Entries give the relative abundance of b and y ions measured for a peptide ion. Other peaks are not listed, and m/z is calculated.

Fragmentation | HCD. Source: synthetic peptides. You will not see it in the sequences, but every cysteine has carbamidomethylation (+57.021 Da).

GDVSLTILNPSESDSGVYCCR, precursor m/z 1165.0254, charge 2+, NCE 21
- 175.119,4.00% (y1)
- 335.150,6.00% (y2)
- 359.156,2.00% (b4)
- 472.240,6.00% (b5)
- 495.180,16.00% (y3)
- 573.288,15.00% (b6)
- 658.244,31.01% (y4)
- 660.253,2.00% (y11++)
- 686.372,24.00% (b7)
- 757.312,2.00% (y5)
- 799.456,32.01% (b8)
- 814.333,6.00% (y6)
- 901.365,8.00% (y7)
- 913.499,37.01% (b9)
- 929.409,4.00% (y16++)
- 985.951,3.00% (y17++)
- 1010.552,2.00% (b10)
- 1016.392,6.00% (y8)
- 1029.467,3.00% (y18++)
- 1097.584,2.00% (b11)
- 1103.424,17.00% (y9)
- 1226.626,5.00% (b12)
- 1232.467,3.00% (y10)
- 1313.658,2.00% (b13)
- 1319.499,4.00% (y11)
- 1416.552,100.00% (y12)
- 1428.685,2.00% (b14)
- 1515.717,2.00% (b15)
- 1530.595,46.00% (y13)
- 1643.679,25.00% (y14)
- 1671.807,5.00% (b17)
- 1756.763,5.00% (y15)
- 1834.870,2.00% (b18)
- 1857.811,5.00% (y16)

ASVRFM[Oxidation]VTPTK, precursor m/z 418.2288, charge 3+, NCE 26
- 147.113,11.00% (y1)
- 159.076,14.00% (b2)
- 248.160,5.00% (y2)
- 345.213,31.01% (y3)
- 354.679,4.00% (b6++)
- 414.246,2.00% (b4)
- 446.261,9.00% (y4)
- 454.737,3.00% (b8++)
- 498.271,17.00% (y8++)
- 545.329,5.00% (y5)
- 547.805,77.00% (y9++)
- 561.314,2.00% (b5)
- 591.321,100.00% (y10++)
- 708.350,6.00% (b6)
- 807.418,2.00% (b7)
- 839.433,3.00% (y7)

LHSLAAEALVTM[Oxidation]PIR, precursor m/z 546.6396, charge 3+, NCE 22
- 175.119,6.00% (y1)
- 251.150,4.00% (b2)
- 266.649,2.00% (y4++)
- 317.173,20.00% (y5++)
- 361.695,7.00% (b7++)
- 366.707,18.99% (y6++)
- 385.256,31.01% (y3)
- 397.214,37.99% (b8++)
- 423.249,10.00% (y7++)
- 453.756,32.01% (b9++)
- 458.768,4.00% (y8++)
- 503.290,17.00% (b10++)
- 522.303,4.00% (b5)
- 532.291,23.00% (y4)
- 553.814,10.00% (b11++)
- 593.341,6.00% (b6)
- 627.332,3.00% (b12++)
- 633.339,100.00% (y5)
- 722.383,21.00% (b7)
- 732.407,62.01% (y6)
- 793.420,66.99% (b8)
- 845.491,12.00% (y7)
- 906.504,40.99% (b9)
- 916.528,4.00% (y8)
- 1005.573,8.00% (b10)

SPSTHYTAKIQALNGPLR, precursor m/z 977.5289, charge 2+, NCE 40
- 175.119,54.00% (y1)
- 185.092,36.01% (b2)
- 272.124,13.00% (b3)
- 385.256,9.00% (y3)
- 442.277,25.00% (y4)
- 510.231,30.00% (b5)
- 556.320,17.00% (y5)
- 669.404,11.00% (y6)
- 673.294,11.00% (b6)
- 740.441,27.00% (y7)
- 774.342,7.00% (b7)
- 868.500,43.99% (y8)
- 981.584,50.00% (y9)
- 1109.679,46.00% (y10)
- 1180.716,52.00% (y11)
- 1214.616,17.00% (b11)
- 1281.764,100.00% (y12)
- 1444.827,71.00% (y13)
- 1581.886,12.00% (y14)
- 1769.966,8.00% (y16)

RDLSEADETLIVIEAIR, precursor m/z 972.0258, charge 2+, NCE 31
- 175.119,74.02% (y1)
- 272.135,27.00% (b2)
- 359.240,48.00% (y3)
- 385.219,4.00% (b3)
- 472.251,5.00% (b4)
- 488.283,4.00% (y4)
- 509.228,9.00% (b9++)
- 565.770,11.00% (b10++)
- 601.294,26.00% (b5)
- 601.367,3.00% (y5)
- 622.312,30.00% (b11++)
- 671.846,17.00% (b12++)
- 672.331,14.00% (b6)
- 700.435,9.00% (y6)
- 728.388,4.00% (b13++)
- 787.358,100.00% (b7)
- 792.909,7.00% (b14++)
- 813.519,4.00% (y7)
- 916.401,15.00% (b8)
- 926.603,7.00% (y8)
- 1017.448,17.00% (b9)
- 1027.651,18.99% (y9)
- 1130.532,30.00% (b10)
- 1156.694,87.99% (y10)
- 1243.616,26.00% (b11)
- 1271.721,12.00% (y11)
- 1455.769,8.00% (b13)
- 1471.800,7.00% (y13)
- 1558.832,11.00% (y14)
- 1584.812,18.99% (b14)
- 1655.849,7.00% (b15)
- 1671.916,20.00% (y15)
- 1768.933,13.00% (b16)
- 1786.943,13.00% (y16)

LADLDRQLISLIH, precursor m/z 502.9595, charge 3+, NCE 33
- 156.077,100.00% (y1)
- 185.128,21.00% (b2)
- 269.161,18.99% (y2)
- 300.155,6.00% (b3)
- 382.245,3.00% (y3)
- 406.717,2.00% (b7++)
- 463.259,2.00% (b8++)
- 469.277,13.00% (y4)
- 490.306,5.00% (y8++)
- 547.819,6.00% (y9++)
- 582.361,4.00% (y5)
- 604.362,11.00% (y10++)
- 661.875,37.01% (y11++)
- 697.394,31.01% (y12++)
- 812.426,6.00% (b7)
- 925.510,6.00% (b8)
- 1125.626,8.00% (b10)
- 1238.710,13.00% (b11)

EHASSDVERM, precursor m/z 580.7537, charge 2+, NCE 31
- 150.058,1.00% (y1)
- 267.109,62.99% (b2)
- 306.159,6.00% (y2)
- 338.146,22.00% (b3)
- 425.178,3.00% (b4)
- 435.202,4.00% (y3)
- 506.228,7.00% (b9++)
- 516.232,37.01% (y9++)
- 534.270,14.00% (y4)
- 627.237,3.00% (b6)
- 649.297,8.00% (y5)
- 736.329,18.01% (y6)
- 823.361,56.01% (y7)
- 894.399,100.00% (y8)

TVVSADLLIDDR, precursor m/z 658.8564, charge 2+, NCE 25
- 175.119,4.00% (y1)
- 201.123,77.98% (b2)
- 290.146,9.00% (y2)
- 300.192,21.00% (b3)
- 387.224,6.00% (b4)
- 405.173,13.00% (y3)
- 458.261,2.00% (b5)
- 518.257,22.00% (y4)
- 558.798,24.00% (y10++)
- 573.288,4.00% (b6)
- 631.341,24.00% (y5)
- 686.372,5.00% (b7)
- 744.425,14.00% (y6)
- 799.456,3.00% (b8)
- 859.452,32.01% (y7)
- 912.540,1.00% (b9)
- 930.489,32.01% (y8)
- 1017.521,91.99% (y9)
- 1116.589,100.00% (y10)

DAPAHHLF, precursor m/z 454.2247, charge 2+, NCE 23
- 166.086,6.00% (y1)
- 187.071,9.00% (b2)
- 279.170,58.98% (y2)
- 315.143,9.00% (b6++)
- 355.161,3.00% (b4)
- 361.193,100.00% (y6++)
- 371.685,15.00% (b7++)
- 396.711,10.00% (y7++)
- 416.229,4.00% (y3)
- 492.220,23.00% (b5)
- 553.288,3.00% (y4)
- 624.325,3.00% (y5)
- 629.279,70.02% (b6)
- 721.378,16.00% (y6)
- 742.363,49.00% (b7)

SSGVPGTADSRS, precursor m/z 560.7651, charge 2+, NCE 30
- 175.071,3.00% (b2)
- 232.093,20.00% (b3)
- 331.161,12.00% (b4)
- 349.183,10.00% (y3)
- 395.688,48.00% (y8++)
- 464.210,1.00% (y4)
- 535.247,2.00% (y5)
- 636.295,3.00% (y6)
- 693.316,7.00% (y7)
- 772.347,2.00% (b9)
- 790.369,100.00% (y8)
- 946.459,2.00% (y10)

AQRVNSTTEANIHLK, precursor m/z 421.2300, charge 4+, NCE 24
- 147.113,18.01% (y1)
- 178.606,8.00% (b3++)
- 199.132,4.00% (y3++)
- 200.103,17.00% (b2)
- 228.140,5.00% (b4++)
- 255.674,3.00% (y4++)
- 260.197,29.00% (y2)
- 285.161,22.00% (b5++)
- 309.175,10.00% (y8+++)
- 312.695,8.00% (y5++)
- 328.677,12.00% (b6++)
- 342.857,7.00% (y9+++)
- 348.214,25.00% (y6++)
- 356.204,27.00% (b3)
- 371.868,3.00% (y10+++)
- 379.201,5.00% (b7++)
- 397.256,45.00% (y3)
- 429.725,3.00% (b8++)
- 455.272,21.00% (b4)
- 463.259,97.02% (y8++)
- 494.246,7.00% (b9++)
- 494.939,24.00% (y13+++)
- 510.340,30.00% (y4)
- 513.783,20.00% (y9++)
- 529.765,3.00% (b10++)
- 537.625,23.00% (y14+++)
- 557.299,16.00% (y10++)
- 569.315,39.99% (b5)
- 614.320,7.00% (y11++)
- 624.383,47.00% (y5)
- 656.347,21.00% (b6)
- 695.420,100.00% (y6)
- 757.395,8.00% (b7)
- 824.462,50.00% (y7)
- 858.443,5.00% (b8)
- 925.510,28.00% (y8)
- 1026.558,3.00% (y9)

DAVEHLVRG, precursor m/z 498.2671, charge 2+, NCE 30
- 187.071,58.98% (b2)
- 232.140,14.00% (y2)
- 286.140,32.01% (b3)
- 291.180,50.00% (y5++)
- 331.209,30.00% (y3)
- 355.701,34.01% (y6++)
- 405.235,75.00% (y7++)
- 415.182,6.00% (b4)
- 440.754,34.01% (y8++)
- 444.293,50.00% (y4)
- 460.751,17.00% (b8++)
- 552.241,16.00% (b5)
- 581.352,95.02% (y5)
- 665.325,9.00% (b6)
- 710.394,100.00% (y6)
- 809.463,28.00% (y7)